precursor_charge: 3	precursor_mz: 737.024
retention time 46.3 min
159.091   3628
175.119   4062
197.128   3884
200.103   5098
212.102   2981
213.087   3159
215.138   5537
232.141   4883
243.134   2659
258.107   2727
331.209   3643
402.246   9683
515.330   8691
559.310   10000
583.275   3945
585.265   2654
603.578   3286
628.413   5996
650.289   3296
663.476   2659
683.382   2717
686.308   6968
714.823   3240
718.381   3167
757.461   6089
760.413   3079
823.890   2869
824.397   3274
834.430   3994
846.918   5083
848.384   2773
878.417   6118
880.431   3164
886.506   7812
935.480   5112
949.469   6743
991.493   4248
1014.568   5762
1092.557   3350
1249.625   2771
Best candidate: AQESYWAGNSTQEELLAVGR
Estimated confidence: 0.99
Modified residues: none | Formula: C95H145N27O34 | Theoretical neutral mass: 2208.0447 Da | Explained intensity: 36% | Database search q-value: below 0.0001 | Order not shown by the fragments: A1-Q2, E3-T11
Fragment matches:
159.091   3628 imm(W)
175.119   4062 y1
197.128   3884 none
200.103   5098 b2
212.102   2981 none
213.087   3159 none
215.138   5537 none
232.141   4883 y2
243.134   2659 none
258.107   2727 none
331.209   3643 y3
402.246   9683 y4
515.330   8691 y5
559.310   10000 none
583.275   3945 none
585.265   2654 none
603.578   3286 none
628.413   5996 y6
650.289   3296 none
663.476   2659 none
683.382   2717 none
686.308   6968 none
714.823   3240 none
718.381   3167 none
757.461   6089 y7
760.413   3079 none
823.890   2869 none
824.397   3274 none
834.430   3994 none
846.918   5083 none
848.384   2773 none
878.417   6118 none
880.431   3164 none
886.506   7812 y8
935.480   5112 none
949.469   6743 none
991.493   4248 none
1014.568   5762 y9
1092.557   3350 none
1249.625   2771 none

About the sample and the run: enzyme=trypsin. The instrument was Q Exactive HF, and the fragmentation method was HCD.